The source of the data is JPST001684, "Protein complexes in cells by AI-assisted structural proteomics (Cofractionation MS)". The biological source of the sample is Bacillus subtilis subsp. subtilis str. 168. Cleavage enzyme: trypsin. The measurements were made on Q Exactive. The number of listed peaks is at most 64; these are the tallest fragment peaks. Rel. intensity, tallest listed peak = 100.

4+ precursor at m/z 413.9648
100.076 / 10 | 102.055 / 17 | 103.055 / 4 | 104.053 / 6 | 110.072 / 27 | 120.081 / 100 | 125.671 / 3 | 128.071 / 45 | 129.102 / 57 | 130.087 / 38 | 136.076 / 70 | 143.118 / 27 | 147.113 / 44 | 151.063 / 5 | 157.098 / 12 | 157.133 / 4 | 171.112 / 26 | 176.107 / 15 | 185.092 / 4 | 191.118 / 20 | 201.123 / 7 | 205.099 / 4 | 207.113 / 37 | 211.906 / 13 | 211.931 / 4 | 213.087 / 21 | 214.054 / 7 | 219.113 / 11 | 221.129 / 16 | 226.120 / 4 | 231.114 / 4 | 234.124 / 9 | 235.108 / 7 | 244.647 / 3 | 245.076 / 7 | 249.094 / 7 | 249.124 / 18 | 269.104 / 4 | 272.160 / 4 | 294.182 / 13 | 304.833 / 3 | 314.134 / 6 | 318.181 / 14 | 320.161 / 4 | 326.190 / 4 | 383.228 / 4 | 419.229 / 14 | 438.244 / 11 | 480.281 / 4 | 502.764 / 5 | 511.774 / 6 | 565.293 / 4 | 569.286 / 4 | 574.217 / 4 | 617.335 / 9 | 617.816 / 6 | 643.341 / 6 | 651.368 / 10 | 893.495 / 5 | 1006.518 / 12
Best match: VAFTPDEEIGRGPHK [99%]
Modifications: none
Chemical formula: C73H113N21O23
Theoretical neutral mass: 1651.8318 Da
Mass error: -1.0 ppm
Matched intensity: 61%
Bond coverage: 10 of 14
Source protein: Peptidase T (pepT, P55179)
Protein's organism: Bacillus subtilis
Precursor neutral mass: 1651.830 Da
Fragment assignments: {"imm F": 120.081, "y1-H2O": 129.102, "y1": 147.113, "y1-NH3": 130.087, "imm H": 110.072, "a2": 143.118, "b2": 171.112, "int(PD)": 213.087, "y3++": 191.118, "int(FT)": 249.124, "imm E": 102.055, "int(FT-CO)": 221.129, "b3": 318.181, "b4": 419.229, "int(AF)": 219.113, "y4": 438.244, "y6": 651.368, "int(DE)": 245.076, "y9++": 511.774, "y11++": 617.816, "int(TPD)": 314.134, "y9-H2O++": 502.764, "y8": 893.495, "y6++": 326.190, "int(AFT)": 320.161, "int(FT-H2O)": 231.114, "int(PD-CO)": 185.092, "y10++": 569.286}